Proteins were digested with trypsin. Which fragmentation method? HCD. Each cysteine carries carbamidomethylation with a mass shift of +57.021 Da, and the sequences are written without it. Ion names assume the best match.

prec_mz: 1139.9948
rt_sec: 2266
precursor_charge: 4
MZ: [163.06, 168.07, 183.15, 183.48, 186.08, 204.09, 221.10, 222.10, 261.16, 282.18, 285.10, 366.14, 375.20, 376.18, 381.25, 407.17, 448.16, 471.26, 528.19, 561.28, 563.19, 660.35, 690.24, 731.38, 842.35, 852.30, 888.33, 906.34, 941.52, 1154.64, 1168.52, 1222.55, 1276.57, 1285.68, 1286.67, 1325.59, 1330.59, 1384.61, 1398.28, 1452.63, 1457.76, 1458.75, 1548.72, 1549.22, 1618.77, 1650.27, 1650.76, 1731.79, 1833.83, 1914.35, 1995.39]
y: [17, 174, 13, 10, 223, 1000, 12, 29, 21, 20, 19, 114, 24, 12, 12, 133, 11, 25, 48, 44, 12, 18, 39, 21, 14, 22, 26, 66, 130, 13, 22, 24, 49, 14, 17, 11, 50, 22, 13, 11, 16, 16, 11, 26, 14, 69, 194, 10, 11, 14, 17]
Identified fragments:
  261.16 y3
  375.20 y4
  561.28 y5
  660.35 y6
  731.38 y7
  941.52 y9
  471.26 y9^2
  1154.64 y11
  1285.68 y12
  1457.76 y14
  285.10 b2
  448.16 b3
  563.19 b4
  906.34 b7
  221.10 b2-CH4SO
  842.35 b7-CH4SO
  888.33 b7-H2O
  168.07 HexNAc-2H2O oxonium
  186.08 HexNAc-H2O oxonium
  204.09 HexNAc oxonium
  366.14 HexHexNAc oxonium
  528.19 Hex2HexNAc oxonium
  1548.72 Y0^2
  1650.27 Y1^2
  282.18 int. PIA
  381.25 int. VPIA
  1286.67 y12 M+1
  1458.75 y14 M+1
  1549.22 Y0^2 M+1
  1650.76 Y1^2 M+1
Potential peptides:
1. M[+15.9949]HYDQSQPPYYN[+1460.5288]VTAMNVPIAVWNGGK [fairly high]
Explained intensity: 82% | Bonds covered: 13 of 26 | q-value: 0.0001 | Measured neutral mass: 4555.950 Da